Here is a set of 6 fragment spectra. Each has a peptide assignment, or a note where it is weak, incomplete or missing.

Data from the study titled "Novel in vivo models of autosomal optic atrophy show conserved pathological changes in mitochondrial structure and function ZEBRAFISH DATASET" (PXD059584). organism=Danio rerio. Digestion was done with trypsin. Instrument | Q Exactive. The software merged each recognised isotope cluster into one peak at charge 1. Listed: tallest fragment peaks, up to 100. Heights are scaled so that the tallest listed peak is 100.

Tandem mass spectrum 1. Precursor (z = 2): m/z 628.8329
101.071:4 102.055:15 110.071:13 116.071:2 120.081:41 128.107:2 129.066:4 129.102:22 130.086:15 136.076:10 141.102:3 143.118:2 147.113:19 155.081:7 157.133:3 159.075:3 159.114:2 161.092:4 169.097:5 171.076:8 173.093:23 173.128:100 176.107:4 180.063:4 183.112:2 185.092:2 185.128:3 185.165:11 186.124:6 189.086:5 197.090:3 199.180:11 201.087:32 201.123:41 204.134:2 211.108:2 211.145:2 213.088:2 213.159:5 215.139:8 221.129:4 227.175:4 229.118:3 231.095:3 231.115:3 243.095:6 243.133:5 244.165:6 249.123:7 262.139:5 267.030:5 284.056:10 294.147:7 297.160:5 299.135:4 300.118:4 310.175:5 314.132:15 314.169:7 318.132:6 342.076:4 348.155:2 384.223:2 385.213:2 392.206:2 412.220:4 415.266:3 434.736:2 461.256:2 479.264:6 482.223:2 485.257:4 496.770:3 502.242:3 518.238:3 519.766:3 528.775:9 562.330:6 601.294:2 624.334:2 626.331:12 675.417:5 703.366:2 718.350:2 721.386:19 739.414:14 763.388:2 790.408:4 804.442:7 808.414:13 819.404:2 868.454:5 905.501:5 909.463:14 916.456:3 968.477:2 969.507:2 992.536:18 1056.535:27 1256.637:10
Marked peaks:
102.055	immonium E
120.081	immonium F
129.102	y1-18
130.086	y1-17
147.113	y1
173.128	a2
183.112	b2-18
201.123	b2
294.147	y2
415.266	y3-64
434.736	y6(2+)
461.256	y3-18
479.264	y3
485.257	y7(2+)
496.770	y8-64(2+)
518.238	b5
519.766	y8-18(2+)
528.775	y8(2+)
562.330	y4-64
626.331	y4
675.417	y5-64
739.414	y5
868.454	y6
969.507	y7
992.536	y8-64
1056.535	y8
Proposed sequence: SLSTEIFK(+57.02)M(+15.99)K [35%]; or SLSTELFK(+57.02)M(+15.99)K [35%]; or none of these [30%]
I/L variants: identical fragment masses.

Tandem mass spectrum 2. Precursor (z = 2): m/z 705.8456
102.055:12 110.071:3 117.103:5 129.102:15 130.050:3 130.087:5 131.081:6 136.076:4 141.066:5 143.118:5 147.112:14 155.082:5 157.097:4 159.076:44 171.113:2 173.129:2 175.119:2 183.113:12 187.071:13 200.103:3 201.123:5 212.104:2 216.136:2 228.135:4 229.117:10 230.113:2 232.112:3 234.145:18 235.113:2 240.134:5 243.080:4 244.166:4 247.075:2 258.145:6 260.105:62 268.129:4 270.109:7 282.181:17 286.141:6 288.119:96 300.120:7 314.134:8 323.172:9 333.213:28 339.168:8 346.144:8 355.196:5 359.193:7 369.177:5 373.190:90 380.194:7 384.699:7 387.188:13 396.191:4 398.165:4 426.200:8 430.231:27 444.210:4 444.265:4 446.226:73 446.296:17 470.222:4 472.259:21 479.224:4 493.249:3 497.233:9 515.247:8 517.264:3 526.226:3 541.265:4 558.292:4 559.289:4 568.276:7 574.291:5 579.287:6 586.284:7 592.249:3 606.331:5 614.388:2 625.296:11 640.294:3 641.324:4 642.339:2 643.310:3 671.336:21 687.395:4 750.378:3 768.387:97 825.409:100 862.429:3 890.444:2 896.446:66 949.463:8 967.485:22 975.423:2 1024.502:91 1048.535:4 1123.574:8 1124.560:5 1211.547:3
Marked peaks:
102.055	immonium E
129.102	y1-18
130.087	y1-17
131.081	a2
141.066	b2-18
147.112	y1
155.082	internal-GP
157.097	internal-VG
159.076	b2
187.071	internal-GE
200.103	internal-GAA
201.123	internal-EV-28
228.135	internal-VGA
229.117	internal-EV
258.145	y2-18
268.129	internal-GEV-18
270.109	b3-18
286.141	internal-GEV
288.119	b3
300.120	internal-P(+15.99)GE
323.172	internal-AGPP
339.168	internal-PGAP(+15.99)
359.193	a4
369.177	b4-18
384.699	y8(2+)
387.188	b4
396.191	internal-PGAP(+15.99)G
426.200	b5-18
444.210	b5
446.226	y4
497.233	b6-18
515.247	b6
517.264	y5
558.292	a7
568.276	b7-18
574.291	y6
586.284	b7
625.296	b8-18
643.310	b8
671.336	y7
750.378	y8-18
768.387	y8
825.409	y9
896.446	y10
949.463	y11-18
967.485	y11
1024.502	y12
1123.574	y13
Proposed sequence: TGEVGAAGPPGAP(+15.99)GEK [70%]; or none of these [30%]

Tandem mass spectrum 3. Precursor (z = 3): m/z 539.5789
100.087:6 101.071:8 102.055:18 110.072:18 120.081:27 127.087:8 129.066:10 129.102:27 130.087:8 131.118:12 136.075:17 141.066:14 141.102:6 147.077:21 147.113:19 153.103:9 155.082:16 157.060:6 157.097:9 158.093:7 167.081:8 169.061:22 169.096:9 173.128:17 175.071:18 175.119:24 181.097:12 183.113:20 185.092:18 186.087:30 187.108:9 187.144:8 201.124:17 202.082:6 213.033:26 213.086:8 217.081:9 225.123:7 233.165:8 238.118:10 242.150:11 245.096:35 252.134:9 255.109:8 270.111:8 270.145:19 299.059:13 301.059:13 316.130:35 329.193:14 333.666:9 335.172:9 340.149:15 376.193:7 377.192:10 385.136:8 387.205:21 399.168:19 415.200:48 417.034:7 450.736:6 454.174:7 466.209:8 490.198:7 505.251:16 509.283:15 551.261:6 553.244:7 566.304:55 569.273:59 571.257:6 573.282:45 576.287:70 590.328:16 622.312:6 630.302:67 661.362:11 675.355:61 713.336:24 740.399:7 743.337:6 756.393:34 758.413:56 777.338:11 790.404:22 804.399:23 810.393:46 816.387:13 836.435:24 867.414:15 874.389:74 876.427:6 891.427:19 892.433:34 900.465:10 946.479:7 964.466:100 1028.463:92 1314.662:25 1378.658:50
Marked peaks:
147.077	a2
157.060	b2-18
158.093	y1-17
175.071	b2
175.119	y1
252.134	internal-PGP
270.111	b3-18
316.130	internal-P(+15.99)MA
329.193	y3
399.168	internal-PGPM(+15.99)
415.200	internal-P(+15.99)MAV
466.209	y9(2+)
490.198	b5
569.273	internal-P(+15.99)MAVPG
571.257	b6-18
573.282	y5
630.302	y6
713.336	y7-64
743.337	b8
777.338	y7
810.393	y8-64
867.414	y9-64
874.389	y8
964.466	y10-64
1028.463	y10
1378.658	y14-64
Proposed sequence: SSP(+15.99)MAVPGPM(+15.99)GP(+15.99)MGPR [25%]; or SSP(+15.99)MAVPGPM(+15.99)GPM(+15.99)GPR [20%]; or SSPM(+15.99)AVPGPM(+15.99)GP(+15.99)MGPR [15%]; or SSPM(+15.99)AVPGPM(+15.99)GPM(+15.99)GPR [15%]; or none of these [25%]
Positional isomers that this scan does not fully resolve.

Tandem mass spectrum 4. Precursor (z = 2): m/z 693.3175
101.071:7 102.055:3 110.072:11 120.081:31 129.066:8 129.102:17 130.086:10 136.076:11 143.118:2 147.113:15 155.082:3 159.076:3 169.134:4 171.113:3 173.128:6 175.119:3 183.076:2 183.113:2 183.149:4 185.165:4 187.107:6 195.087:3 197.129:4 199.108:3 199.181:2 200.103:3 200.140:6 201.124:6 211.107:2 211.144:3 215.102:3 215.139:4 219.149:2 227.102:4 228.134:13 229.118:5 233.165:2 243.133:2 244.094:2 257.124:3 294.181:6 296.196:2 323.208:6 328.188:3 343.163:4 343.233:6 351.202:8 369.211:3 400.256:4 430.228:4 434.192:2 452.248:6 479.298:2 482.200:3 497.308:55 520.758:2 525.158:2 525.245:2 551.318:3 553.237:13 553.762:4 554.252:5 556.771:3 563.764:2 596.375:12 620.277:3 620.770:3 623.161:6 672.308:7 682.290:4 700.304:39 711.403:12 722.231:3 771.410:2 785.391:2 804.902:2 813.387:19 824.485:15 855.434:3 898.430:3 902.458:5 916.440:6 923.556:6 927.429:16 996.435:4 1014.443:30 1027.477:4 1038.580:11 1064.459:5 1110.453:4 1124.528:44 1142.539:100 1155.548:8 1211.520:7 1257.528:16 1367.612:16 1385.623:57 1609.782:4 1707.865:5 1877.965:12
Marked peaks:
101.071	a2
102.055	immonium E
120.081	immonium F
129.066	b2
129.102	y1-18
130.086	y1-17
147.113	y1
244.094	b3
294.181	y2
452.248	y4
551.318	y5
620.277	y11-18(2+)
620.770	y11-17(2+)
623.161	b6
722.231	b7
898.430	y8-18
916.440	y8
1027.477	y9-18
1124.528	y10-18
1142.539	y10
1385.623	parent
Proposed sequence: GADPEDVIVSAFK, carrying a calcium ion in place of two protons (+37.947 Da) at an undetermined site [90%]

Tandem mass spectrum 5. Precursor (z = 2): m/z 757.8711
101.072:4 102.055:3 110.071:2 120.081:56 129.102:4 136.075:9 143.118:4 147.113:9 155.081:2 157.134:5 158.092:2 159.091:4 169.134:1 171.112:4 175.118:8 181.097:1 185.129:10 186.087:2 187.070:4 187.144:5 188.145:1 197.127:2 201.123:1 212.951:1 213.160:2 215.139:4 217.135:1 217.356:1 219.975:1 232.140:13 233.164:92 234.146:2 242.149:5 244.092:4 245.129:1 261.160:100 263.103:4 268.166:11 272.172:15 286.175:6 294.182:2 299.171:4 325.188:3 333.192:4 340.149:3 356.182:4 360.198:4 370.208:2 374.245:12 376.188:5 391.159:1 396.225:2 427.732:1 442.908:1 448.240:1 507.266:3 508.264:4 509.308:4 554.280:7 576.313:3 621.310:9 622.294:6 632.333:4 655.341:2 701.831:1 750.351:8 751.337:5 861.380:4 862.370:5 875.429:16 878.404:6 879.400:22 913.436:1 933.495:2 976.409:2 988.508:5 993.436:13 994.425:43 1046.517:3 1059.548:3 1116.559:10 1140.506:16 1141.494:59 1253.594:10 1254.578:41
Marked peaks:
101.072	immonium Q
102.055	immonium E
120.081	immonium F
158.092	y1-17
175.118	y1
186.087	internal-QG
232.140	y2
233.164	a2
244.092	internal-DQ
261.160	b2
263.103	internal-FD
360.198	y3
374.245	b3
376.188	internal-LFD
391.159	internal-FDQ
507.266	y4
622.294	y5
751.337	y6
861.380	y7-18
862.370	y7-17
875.429	b7-18
879.400	y7
976.409	y8-18
994.425	y8
1141.494	y9
1254.578	y10
Proposed sequence: IFLFDQEN(+0.98)FQGR [80%]; or IFLFDQ(+0.98)ENFQGR [5%]
Positional isomers that this scan does not fully resolve.
Species: Danio rerio

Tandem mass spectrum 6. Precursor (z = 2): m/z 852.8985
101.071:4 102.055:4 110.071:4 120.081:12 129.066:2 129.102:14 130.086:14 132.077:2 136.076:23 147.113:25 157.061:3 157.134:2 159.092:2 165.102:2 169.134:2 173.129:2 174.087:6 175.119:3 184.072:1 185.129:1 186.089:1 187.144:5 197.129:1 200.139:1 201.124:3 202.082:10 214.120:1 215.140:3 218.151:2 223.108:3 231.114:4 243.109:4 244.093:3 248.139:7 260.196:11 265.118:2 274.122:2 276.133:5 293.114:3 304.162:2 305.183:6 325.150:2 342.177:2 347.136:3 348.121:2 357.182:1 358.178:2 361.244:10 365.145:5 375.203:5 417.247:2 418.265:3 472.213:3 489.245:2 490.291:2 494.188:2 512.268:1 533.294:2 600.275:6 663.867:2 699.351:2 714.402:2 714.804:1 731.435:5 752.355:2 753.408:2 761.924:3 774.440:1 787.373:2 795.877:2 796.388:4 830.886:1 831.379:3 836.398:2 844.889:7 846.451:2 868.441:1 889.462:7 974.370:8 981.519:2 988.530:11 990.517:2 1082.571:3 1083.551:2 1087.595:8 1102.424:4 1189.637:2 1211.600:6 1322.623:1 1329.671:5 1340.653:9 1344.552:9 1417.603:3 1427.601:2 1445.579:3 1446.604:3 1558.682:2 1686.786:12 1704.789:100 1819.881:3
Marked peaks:
101.071	immonium Q
102.055	immonium E
129.102	y1-18
130.086	y1-17
136.076	immonium Y
147.113	y1
174.087	a2
184.072	b2-18
202.082	b2
260.196	y2
347.136	b3-18
348.121	b3-17
361.244	y3
365.145	b3
490.291	y4
494.188	b4
714.402	y6-17
731.435	y6
752.355	y12(2+)
787.373	y13-17(2+)
795.877	y13(2+)
868.441	y7
974.370	b8
981.519	y8
1082.571	y9
1102.424	b9
1211.600	y10
1340.653	y11
1344.552	b11
1427.601	b12-18
1558.682	b13
1704.789	parent
Proposed sequence: NSYEETLDQLETLK plus a sodium ion in place of a proton (+21.982 Da), site not determined [90%]